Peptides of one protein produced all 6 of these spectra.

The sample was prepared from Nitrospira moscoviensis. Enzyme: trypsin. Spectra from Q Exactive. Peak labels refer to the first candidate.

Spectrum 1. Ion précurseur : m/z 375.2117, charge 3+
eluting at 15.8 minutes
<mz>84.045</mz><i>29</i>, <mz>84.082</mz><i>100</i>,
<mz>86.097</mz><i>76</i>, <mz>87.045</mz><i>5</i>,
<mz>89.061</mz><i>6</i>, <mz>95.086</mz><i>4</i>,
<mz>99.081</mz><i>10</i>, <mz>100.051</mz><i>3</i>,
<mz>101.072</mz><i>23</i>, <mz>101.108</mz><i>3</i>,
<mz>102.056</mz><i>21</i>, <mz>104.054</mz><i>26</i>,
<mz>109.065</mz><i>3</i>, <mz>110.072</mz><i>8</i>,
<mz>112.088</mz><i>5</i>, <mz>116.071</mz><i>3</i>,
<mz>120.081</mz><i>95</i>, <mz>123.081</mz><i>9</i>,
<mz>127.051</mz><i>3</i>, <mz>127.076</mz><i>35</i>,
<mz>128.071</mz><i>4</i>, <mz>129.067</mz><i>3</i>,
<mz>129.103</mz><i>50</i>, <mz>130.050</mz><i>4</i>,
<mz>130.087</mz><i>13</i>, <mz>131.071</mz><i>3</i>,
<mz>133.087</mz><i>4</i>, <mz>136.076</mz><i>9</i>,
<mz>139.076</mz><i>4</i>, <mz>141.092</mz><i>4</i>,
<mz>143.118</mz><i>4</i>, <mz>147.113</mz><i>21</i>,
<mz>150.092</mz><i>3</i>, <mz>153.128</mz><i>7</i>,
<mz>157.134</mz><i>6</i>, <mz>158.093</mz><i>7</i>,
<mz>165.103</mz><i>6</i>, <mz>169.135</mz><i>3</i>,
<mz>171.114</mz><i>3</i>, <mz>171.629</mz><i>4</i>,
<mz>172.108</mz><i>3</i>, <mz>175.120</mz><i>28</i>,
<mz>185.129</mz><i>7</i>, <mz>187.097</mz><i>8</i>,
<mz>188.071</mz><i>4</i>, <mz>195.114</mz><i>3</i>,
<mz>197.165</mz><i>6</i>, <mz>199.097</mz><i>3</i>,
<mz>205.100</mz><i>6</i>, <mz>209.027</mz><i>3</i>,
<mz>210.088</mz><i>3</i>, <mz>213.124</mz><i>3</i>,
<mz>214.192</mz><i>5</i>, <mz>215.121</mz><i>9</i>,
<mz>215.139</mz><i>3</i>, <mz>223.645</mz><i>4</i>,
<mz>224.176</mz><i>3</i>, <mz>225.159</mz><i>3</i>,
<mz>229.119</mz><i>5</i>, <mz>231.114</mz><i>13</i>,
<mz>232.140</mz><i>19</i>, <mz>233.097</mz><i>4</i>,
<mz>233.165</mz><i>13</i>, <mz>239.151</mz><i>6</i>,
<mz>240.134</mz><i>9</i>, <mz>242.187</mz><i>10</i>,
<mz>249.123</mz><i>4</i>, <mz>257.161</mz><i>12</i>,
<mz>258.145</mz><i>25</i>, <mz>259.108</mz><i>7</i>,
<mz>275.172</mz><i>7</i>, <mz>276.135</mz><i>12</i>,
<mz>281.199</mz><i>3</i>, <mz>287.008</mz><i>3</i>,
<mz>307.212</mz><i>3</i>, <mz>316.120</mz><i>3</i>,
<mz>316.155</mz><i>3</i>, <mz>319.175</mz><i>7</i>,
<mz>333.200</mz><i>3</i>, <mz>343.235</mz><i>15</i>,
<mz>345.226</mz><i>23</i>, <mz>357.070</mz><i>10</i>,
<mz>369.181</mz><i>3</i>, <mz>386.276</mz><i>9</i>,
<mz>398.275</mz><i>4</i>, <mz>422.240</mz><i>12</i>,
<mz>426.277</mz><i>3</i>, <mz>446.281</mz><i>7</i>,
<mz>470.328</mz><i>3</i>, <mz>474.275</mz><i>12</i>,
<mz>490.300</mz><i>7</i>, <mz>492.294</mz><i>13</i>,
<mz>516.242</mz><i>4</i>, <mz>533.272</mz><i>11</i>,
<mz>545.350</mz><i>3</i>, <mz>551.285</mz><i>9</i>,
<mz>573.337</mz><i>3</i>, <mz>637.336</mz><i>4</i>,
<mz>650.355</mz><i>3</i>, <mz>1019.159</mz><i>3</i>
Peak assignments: imm(E-H2O) 84.045, imm(K-NH3) 84.082, imm(L/I) 86.097, imm(Q) 101.072, a1 101.108, imm(E) 102.056, imm(M) 104.054, imm(F) 120.081, y1-H2O 129.103, y1-NH3 130.087, y1 147.113, a2 214.192, b2-H2O 224.176, b2-NH3 225.159, b2 242.187, y2-H2O 257.161, y2-NH3 258.145, y2 275.172, b3 343.235, y3 422.240, a4 446.281, b4 474.275, y4-H2O 533.272, a5 545.350, y4 551.285, b5 573.337, y5 650.355
Assignment: KITMVEFQK [99%]

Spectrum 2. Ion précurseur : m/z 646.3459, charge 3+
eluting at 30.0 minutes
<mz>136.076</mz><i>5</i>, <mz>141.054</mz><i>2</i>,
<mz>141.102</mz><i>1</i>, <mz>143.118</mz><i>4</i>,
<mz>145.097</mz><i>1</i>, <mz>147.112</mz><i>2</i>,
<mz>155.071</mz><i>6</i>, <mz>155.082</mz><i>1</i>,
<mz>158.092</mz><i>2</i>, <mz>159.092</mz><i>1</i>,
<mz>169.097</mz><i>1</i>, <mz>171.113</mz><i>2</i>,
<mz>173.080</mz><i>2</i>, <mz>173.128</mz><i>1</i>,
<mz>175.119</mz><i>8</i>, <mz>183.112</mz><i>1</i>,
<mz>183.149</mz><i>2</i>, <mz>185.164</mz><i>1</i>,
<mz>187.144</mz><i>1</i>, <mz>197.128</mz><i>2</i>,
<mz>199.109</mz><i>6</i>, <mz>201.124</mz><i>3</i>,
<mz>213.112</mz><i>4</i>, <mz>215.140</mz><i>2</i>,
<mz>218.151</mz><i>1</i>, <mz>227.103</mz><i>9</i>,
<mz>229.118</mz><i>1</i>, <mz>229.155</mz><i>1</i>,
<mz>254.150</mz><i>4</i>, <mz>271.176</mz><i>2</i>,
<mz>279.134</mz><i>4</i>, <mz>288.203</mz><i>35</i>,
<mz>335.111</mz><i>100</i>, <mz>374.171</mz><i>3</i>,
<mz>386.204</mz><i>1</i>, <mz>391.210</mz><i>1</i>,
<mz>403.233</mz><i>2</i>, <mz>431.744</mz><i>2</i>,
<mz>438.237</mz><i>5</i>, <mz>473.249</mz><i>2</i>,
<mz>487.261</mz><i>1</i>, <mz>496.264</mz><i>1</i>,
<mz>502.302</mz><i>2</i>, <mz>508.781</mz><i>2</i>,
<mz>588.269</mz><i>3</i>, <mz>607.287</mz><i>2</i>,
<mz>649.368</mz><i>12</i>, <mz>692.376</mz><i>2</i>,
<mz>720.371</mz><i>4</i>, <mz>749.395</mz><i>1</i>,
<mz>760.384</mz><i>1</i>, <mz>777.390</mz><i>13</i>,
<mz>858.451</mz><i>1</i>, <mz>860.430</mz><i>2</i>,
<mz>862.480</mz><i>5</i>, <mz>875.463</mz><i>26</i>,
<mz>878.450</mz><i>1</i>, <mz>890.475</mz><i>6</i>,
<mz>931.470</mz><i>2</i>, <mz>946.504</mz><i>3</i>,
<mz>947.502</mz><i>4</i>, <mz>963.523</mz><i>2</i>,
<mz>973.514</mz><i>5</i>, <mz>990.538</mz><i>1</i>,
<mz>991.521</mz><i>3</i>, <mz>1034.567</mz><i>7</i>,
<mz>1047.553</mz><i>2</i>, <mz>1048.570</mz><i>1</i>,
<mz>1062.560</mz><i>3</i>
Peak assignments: imm(Y) 136.076, AP-CO internal 141.102, LG-CO internal 143.118, y1-NH3 158.092, AP internal 169.097, LG internal 171.113, SL-CO internal 173.128, y1 175.119, SL-H2O internal 183.112, LT-CO internal 187.144, LT-H2O internal 197.128, PE-CO internal 199.109, SL internal 201.124, LT internal 215.140, PE internal 227.103, DL internal 229.118, y2-NH3 271.176, y2 288.203, PEF internal 374.171, y3-NH3 386.204, b3 391.210, y3 403.233, y7++ 438.237, b9-H2O++ 487.261, b9++ 496.264, y4 502.302, PEFVD internal 588.269, b5 607.287, y5 649.368, a6 692.376, b6 720.371, a7 749.395, b7 777.390, a8 862.480, y7 875.463, b8 890.475, y8 946.504, y8 isotope 947.502, a9 963.523, b9-H2O 973.514, b9 991.521, a10 1034.567, y9 1047.553, b10 1062.560
Assignment: AYRESLGLTAPEFVDLR [99%]

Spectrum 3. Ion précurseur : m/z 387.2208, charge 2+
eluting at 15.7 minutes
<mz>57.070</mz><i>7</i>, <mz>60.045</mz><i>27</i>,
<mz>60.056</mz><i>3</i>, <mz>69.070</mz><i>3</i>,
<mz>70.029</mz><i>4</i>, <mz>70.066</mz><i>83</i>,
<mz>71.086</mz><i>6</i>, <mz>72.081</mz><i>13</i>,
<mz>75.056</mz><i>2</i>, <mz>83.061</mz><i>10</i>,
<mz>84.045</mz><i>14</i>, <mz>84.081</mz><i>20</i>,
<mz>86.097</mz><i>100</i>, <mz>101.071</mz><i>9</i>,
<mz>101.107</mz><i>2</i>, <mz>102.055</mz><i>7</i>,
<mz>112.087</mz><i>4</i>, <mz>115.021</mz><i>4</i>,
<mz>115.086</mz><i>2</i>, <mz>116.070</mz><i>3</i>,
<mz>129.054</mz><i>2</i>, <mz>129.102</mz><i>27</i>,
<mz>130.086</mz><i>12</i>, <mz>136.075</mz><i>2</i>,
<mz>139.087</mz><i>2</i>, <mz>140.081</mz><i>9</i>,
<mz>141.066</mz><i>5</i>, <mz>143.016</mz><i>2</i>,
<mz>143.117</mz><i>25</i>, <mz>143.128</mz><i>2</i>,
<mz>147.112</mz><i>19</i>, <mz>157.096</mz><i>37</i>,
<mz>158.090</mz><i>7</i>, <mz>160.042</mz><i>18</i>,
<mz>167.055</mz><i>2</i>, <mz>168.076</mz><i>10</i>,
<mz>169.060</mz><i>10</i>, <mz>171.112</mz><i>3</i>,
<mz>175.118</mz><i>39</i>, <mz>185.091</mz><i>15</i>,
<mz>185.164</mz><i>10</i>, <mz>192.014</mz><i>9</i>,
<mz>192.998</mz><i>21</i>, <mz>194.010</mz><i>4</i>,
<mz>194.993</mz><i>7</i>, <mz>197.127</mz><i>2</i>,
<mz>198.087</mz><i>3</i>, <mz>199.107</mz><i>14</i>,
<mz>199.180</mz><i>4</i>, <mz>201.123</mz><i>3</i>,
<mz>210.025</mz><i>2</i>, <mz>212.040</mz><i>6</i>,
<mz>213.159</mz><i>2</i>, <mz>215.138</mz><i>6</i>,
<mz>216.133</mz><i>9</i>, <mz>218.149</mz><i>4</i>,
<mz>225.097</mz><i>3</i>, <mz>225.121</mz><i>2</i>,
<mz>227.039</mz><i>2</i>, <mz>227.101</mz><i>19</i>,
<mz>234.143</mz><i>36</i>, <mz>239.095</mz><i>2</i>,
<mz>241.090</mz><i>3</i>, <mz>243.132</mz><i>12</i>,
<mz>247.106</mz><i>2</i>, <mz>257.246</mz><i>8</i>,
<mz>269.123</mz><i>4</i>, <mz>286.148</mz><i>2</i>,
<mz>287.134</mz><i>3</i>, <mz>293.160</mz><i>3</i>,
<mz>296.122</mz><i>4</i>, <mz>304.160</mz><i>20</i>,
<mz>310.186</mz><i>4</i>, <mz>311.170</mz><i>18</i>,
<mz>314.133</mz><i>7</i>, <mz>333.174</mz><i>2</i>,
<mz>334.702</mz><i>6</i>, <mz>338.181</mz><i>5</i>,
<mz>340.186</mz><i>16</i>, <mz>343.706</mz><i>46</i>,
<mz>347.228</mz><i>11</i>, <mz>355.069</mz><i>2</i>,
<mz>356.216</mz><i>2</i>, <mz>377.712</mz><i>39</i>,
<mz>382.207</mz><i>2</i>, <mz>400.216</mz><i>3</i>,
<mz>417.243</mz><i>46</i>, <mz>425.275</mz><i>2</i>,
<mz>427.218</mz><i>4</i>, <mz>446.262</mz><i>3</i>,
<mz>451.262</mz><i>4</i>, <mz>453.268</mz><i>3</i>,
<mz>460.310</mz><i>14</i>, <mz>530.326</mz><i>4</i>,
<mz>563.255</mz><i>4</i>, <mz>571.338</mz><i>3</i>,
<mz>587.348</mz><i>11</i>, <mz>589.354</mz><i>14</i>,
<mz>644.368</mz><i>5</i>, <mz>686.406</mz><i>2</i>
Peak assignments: a1 60.045, imm(P) 70.066, imm(E-H2O) 84.045, imm(K-NH3) 84.081, imm(L/I) 86.097, imm(K) 101.107, imm(E) 102.055, y1-H2O 129.102, y1-NH3 130.086, y1 147.112, a2 157.096, b2 185.091, PE-CO internal 199.107, IS internal 201.123, EL-CO internal 215.138, y2-H2O 216.133, EL-H2O internal 225.121, PE internal 227.101, y2 234.143, EL internal 243.132, b3-H2O 296.122, b3 314.133, y6-H2O++ 334.702, PEL internal 340.186, y6++ 343.706, y3 347.228, ELI internal 356.216, b4 427.218, PELI internal 453.268, y4 460.310, y5-H2O 571.338, y5 589.354, y6 686.406
Assignment: SPELISK [99%]
Probably mixed in: QGGILER (2+, m/z 386.72): y1 175.118, y2 304.160, y3 417.243, y4 530.326, y5 587.348, y6 644.368

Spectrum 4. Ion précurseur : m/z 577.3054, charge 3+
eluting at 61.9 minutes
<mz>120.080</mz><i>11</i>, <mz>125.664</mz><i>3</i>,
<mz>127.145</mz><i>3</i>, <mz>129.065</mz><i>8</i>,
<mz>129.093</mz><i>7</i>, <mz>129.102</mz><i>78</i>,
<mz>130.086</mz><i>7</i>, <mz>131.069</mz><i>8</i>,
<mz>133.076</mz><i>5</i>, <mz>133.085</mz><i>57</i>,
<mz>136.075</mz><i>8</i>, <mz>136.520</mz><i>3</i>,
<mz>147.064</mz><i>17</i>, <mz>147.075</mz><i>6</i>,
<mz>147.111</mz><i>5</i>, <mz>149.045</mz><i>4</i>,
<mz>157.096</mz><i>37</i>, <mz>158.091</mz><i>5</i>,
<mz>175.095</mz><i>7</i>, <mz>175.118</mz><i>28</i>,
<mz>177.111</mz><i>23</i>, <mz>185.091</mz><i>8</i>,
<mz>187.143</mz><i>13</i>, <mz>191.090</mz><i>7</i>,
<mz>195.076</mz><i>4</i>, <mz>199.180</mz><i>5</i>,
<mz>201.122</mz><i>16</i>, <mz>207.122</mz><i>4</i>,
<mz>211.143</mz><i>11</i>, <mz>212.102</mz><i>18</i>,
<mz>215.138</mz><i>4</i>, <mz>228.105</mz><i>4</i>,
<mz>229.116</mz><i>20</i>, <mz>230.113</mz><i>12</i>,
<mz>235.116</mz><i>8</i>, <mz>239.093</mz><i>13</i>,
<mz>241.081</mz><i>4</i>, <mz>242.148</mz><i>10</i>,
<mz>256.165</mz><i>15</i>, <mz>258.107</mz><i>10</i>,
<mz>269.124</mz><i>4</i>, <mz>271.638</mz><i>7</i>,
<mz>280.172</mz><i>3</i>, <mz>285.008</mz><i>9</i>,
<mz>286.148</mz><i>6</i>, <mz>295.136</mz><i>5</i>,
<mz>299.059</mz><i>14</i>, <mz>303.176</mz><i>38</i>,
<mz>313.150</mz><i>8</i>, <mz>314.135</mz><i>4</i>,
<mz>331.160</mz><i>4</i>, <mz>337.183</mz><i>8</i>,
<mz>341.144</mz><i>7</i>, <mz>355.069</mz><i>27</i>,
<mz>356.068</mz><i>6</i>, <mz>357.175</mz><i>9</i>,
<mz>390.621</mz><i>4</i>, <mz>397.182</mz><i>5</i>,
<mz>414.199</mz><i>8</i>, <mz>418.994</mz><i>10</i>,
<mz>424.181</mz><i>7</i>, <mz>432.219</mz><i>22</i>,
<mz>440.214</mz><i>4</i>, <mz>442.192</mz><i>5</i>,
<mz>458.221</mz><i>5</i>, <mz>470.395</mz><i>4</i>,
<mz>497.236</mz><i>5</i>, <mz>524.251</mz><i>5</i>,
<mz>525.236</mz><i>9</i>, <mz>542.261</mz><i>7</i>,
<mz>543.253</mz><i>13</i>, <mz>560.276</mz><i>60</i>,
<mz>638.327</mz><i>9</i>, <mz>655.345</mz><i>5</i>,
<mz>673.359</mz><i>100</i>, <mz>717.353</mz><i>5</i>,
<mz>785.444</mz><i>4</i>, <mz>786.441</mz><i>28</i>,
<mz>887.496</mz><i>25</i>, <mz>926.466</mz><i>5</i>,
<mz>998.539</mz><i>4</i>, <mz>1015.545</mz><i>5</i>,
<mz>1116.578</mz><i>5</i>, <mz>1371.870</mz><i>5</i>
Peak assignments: a2 129.102, b2 157.096, y1-NH3 158.091, y1 175.118, TI-CO internal 187.143, VE-CO internal 201.122, QT-H2O internal 212.102, TI internal 215.138, VE internal 229.116, QT internal 230.113, IQ internal 242.148, b3 256.165, EQ internal 258.107, y4-H2O++ 271.638, y2-NH3 286.148, y2 303.176, QTT-H2O internal 313.150, QTT internal 331.160, y5++ 337.183, VEQ internal 357.175, y3 432.219, VEQT internal 458.221, y4-H2O 542.261, y4-NH3 543.253, y4 560.276, y5-H2O 655.345, y5 673.359, y6 786.441, y7 887.496, y8 1015.545
Assignment: GVVEQTTQTIIQEQR [99%]

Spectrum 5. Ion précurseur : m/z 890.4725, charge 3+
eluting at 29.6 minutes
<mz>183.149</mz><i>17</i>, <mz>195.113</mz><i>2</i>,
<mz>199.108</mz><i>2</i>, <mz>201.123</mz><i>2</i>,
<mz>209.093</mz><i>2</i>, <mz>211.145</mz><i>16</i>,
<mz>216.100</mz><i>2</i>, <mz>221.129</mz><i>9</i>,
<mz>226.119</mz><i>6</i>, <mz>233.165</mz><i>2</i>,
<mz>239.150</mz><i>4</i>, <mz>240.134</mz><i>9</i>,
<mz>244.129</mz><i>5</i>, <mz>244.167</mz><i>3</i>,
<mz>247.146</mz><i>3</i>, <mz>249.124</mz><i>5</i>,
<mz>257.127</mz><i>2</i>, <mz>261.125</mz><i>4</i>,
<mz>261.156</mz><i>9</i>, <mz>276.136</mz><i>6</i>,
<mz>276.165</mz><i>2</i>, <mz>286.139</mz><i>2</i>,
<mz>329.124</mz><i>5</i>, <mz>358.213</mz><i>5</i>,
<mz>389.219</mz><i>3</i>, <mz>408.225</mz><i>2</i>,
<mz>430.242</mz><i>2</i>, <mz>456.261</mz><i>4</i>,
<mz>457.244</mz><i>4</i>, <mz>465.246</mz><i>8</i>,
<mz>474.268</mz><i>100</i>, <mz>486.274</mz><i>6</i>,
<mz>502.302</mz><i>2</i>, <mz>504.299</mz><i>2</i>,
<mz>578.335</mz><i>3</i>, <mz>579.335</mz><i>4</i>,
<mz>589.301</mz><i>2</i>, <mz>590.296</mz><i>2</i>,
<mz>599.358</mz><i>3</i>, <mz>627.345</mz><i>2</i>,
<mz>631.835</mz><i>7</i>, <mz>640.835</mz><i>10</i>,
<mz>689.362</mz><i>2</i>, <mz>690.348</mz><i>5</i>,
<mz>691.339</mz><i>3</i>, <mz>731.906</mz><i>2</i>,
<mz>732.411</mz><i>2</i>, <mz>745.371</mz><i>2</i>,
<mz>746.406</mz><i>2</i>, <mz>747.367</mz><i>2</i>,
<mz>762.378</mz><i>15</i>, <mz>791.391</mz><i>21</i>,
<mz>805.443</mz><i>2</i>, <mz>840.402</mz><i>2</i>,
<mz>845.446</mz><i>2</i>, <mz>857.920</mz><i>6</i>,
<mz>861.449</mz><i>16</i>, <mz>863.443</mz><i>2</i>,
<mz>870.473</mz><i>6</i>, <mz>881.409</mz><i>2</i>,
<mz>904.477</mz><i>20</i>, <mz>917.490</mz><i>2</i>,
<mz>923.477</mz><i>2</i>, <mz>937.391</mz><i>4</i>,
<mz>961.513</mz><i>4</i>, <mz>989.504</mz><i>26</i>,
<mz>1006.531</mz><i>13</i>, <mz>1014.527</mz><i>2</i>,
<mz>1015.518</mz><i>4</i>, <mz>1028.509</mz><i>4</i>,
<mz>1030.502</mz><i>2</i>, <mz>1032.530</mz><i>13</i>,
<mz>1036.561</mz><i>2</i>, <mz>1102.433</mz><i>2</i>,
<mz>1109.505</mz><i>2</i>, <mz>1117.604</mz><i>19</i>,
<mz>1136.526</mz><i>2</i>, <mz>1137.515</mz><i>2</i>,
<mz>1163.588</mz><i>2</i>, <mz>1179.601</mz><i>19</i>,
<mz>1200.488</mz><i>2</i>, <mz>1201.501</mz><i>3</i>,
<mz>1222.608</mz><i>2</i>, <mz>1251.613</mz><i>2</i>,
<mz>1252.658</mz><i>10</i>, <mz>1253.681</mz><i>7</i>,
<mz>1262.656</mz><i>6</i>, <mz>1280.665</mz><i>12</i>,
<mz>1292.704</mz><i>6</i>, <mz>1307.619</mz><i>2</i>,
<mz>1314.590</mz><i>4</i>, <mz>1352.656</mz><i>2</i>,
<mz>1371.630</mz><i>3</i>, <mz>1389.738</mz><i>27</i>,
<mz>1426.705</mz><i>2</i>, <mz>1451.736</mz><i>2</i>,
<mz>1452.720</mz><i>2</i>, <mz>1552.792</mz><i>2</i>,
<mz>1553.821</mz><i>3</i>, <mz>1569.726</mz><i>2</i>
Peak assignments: PL-CO internal 183.149, PT internal 199.108, PL internal 211.145, a2 221.129, FV internal 247.146, b2 249.124, YP internal 261.125, FQ internal 276.136, y2 276.165, PLF internal 358.213, KYP internal 389.219, y4-H2O 456.261, y4-NH3 457.244, y4 474.268, PLFQ internal 486.274, KYPL internal 502.302, b4 504.299, y5 589.301, PLFQL internal 599.358, b10-H2O++ 631.835, b10++ 640.835, b11++ 689.362, y6 690.348, b6 762.378, y7 791.391, b7 861.449, y8 904.477, a8 961.513, b8 989.504, y9-H2O 1014.527, y9-NH3 1015.518, y9 1032.530, b9 1117.604, y10 1179.601, b10-H2O 1262.656, b10 1280.665, y12 1389.738, y13 1552.792
Assignment: TFVREEVQKYPLFQLTTDPTTR [99%]

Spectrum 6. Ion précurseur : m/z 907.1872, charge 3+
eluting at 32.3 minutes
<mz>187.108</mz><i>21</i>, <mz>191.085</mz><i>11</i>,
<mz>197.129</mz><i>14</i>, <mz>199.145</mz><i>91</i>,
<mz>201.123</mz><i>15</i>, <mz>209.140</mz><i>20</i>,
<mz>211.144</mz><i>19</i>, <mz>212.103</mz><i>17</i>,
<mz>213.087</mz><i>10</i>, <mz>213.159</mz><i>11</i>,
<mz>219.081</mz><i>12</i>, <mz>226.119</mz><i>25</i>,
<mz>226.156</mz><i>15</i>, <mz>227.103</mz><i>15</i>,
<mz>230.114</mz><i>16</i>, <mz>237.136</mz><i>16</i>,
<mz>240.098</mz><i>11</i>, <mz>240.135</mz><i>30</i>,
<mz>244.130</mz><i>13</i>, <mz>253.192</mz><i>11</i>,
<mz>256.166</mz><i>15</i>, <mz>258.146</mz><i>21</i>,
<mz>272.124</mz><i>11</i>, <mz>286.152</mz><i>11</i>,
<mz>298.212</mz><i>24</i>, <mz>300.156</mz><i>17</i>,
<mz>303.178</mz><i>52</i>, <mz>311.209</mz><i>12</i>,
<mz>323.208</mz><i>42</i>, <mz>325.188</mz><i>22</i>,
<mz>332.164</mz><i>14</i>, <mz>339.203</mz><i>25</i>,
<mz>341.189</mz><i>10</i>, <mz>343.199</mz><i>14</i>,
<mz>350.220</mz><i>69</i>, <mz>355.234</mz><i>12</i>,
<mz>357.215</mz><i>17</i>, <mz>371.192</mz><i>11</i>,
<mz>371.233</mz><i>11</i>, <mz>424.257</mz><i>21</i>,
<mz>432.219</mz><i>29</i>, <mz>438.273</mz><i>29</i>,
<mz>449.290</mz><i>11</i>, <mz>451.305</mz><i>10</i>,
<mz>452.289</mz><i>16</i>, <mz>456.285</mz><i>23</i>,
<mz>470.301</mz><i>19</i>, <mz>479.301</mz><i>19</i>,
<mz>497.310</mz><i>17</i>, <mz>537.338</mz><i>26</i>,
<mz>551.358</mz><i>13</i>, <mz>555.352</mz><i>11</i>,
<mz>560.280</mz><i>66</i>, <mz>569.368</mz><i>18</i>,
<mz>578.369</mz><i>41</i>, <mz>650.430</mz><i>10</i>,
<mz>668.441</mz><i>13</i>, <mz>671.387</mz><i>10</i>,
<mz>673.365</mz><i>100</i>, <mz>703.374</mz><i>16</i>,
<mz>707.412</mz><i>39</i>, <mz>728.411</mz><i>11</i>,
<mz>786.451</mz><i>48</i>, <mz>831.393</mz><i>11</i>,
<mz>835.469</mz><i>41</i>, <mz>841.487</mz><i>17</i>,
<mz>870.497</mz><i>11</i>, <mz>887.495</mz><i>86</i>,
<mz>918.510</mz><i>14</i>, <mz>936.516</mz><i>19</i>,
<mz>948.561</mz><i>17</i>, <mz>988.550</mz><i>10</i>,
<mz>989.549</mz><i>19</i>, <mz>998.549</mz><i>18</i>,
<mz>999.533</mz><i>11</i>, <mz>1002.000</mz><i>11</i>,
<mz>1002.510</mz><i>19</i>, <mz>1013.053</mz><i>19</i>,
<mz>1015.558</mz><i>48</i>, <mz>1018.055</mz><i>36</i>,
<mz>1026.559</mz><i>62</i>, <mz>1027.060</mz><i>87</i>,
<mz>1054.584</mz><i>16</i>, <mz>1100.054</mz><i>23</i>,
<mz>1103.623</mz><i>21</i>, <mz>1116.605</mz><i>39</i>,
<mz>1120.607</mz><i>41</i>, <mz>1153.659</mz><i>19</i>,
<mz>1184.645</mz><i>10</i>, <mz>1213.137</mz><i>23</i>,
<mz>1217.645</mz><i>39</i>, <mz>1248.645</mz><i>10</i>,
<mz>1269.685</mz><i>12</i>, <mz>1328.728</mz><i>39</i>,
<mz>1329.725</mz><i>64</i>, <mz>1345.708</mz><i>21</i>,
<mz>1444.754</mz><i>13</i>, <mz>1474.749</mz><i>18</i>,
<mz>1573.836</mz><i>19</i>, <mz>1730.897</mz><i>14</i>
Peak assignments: b2 199.145, VGS-H2O internal 226.119, GSI-H2O internal 240.135, VGS internal 244.130, VVG internal 256.166, GSI internal 258.146, y2-NH3 286.152, b3 298.212, y2 303.178, PPK internal 323.208, QTI-H2O internal 325.188, QTI internal 343.199, b4 355.234, VGSI internal 357.215, IQE internal 371.192, b5-H2O 424.257, y3 432.219, QTII internal 456.285, PPKGV internal 479.301, b6-H2O 537.338, b6 555.352, y4 560.280, PPKGVV internal 578.369, b7-H2O 650.430, b7 668.441, y5 673.365, y6 786.451, y7 887.495, y8 1015.558, y18-NH3++ 1018.055, y18++ 1026.559, y18++ isotope 1027.060, y9 1116.605, y10 1217.645, y11 1345.708, y12 1474.749, y13 1573.836
Assignment: VVVGSILPPKGVVEQTTQTIIQEQR [99%]

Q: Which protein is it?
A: Band 7 domain-containing protein (NITMOv2_1147, A0A0K2G9F0).

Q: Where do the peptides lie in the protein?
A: SPELISK (104-110), TFVREEVQKYPLFQLTTDPTTR (126-147), VVVGSILPPKGVVEQTTQTIIQEQR (175-199), GVVEQTTQTIIQEQR (185-199), KITMVEFQK (200-208), AYRESLGLTAPEFVDLR (226-242).

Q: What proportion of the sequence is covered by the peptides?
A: They account for 80 of the protein's 278 residues (29%).